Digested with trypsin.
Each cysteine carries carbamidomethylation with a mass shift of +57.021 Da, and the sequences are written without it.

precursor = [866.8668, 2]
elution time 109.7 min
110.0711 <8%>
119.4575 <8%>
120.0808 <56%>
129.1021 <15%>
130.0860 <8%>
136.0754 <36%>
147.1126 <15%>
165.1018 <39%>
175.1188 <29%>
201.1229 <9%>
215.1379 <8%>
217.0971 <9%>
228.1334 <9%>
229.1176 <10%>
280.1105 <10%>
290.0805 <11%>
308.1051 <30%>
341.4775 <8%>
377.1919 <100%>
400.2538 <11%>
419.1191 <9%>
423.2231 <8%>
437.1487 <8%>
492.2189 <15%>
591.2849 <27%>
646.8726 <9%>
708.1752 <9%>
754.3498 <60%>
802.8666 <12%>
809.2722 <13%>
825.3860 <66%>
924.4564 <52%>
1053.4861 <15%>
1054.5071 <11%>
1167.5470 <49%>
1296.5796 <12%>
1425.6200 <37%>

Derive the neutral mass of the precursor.
The neutral mass is 1731.719 Da, from (m/z − 1.00728) × 2.

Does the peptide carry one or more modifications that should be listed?
Yes, the peptide is modified: oxidation on W12.

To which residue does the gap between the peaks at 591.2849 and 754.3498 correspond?
The residue mass of tyrosine (Y) is 163.0633, which matches the gap of 163.0649.

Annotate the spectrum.
y2+: 377.1919
y6+: 825.3860
y5+: 754.3498
imm F: 120.0808
y7+: 924.4564
y9+: 1167.5470
y11+: 1425.6200
imm Y: 136.0754
b2+: 308.1051
y1+: 175.1188
y4+: 591.2849
y3+: 492.2189
y8+: 1053.4861
b6+: 809.2722
y10+: 1296.5796
int(CE): 290.0805
a2+: 280.1105
int(EV): 229.1176
int(EV-CO): 201.1229
int(CEE): 419.1191
b3+: 437.1487

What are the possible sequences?
- FCEENEVAYVDW(+15.99)R [probable, 90%]

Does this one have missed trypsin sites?
The peptide contains none.

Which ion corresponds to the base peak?
The ion y2+ gives the peak at m/z 377.1919; it corresponds to the last 2 residues (WR), charge 1+.